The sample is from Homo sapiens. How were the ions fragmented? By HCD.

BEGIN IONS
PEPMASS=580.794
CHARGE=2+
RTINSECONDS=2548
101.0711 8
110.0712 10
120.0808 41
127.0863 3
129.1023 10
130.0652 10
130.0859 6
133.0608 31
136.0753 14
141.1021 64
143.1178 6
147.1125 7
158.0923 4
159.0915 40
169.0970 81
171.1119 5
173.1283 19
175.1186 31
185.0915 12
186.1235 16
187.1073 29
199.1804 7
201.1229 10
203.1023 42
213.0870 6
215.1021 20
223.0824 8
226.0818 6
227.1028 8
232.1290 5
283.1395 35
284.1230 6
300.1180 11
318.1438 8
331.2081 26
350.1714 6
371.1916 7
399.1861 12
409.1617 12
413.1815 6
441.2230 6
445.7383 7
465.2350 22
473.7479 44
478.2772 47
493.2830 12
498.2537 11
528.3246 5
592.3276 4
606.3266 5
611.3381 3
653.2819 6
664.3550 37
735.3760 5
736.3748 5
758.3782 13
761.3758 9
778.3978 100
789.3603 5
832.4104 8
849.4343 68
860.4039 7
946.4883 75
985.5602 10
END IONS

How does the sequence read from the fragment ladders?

The precursor ion (m/z 580.794, charge 2+) has a neutral mass of 1159.573 Da.

y ions, from the C-terminus, starting at water plus a proton (19.018):
y1 175.1186: +156.1008 = R
y? 331.2081: +156.0895 = maybe R, or G + V; order not shown
y? 478.2772: +147.0691 = F
y? 664.3550: +186.0778 = W
y? 778.3978: +114.0428 = N
y? 849.4343: +71.0365 = A
y? 946.4883: +97.0540 = P
Subtracting the last y ion from MH+: 214.09 = maybe D + V; order not shown

Together the steps give <gap 214.09>PANWF<gap 156.0895>R, with each open stretch written as its mass.

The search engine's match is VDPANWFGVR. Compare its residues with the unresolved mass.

The gap of 214.09 is VD, calculated 214.095.
The gap of 156.0895 is GV, calculated 156.090.
Whole peptide: calculated 1159.577 Da, measured 1159.573.

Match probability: 99%
Assigned peaks: 120.0808: Imm-F | 141.1021: internal PA-CO | 158.0923: y1-NH3 | 159.0915: Imm-W | 169.0970: internal PA | 175.1186: y1 | 185.0915: internal DP-CO | 187.1073: a2 | 213.0870: internal DP | 215.1021: b2 | 283.1395: internal PAN | 284.1230: internal DPA | 331.2081: y3 | 465.2350: y8-NH3(2+) | 473.7479: y8(2+) | 478.2772: y4 | 664.3550: y5 | 761.3758: y6-NH3 | 778.3978: y6 | 832.4104: y7-NH3 | 849.4343: y7 | 946.4883: y8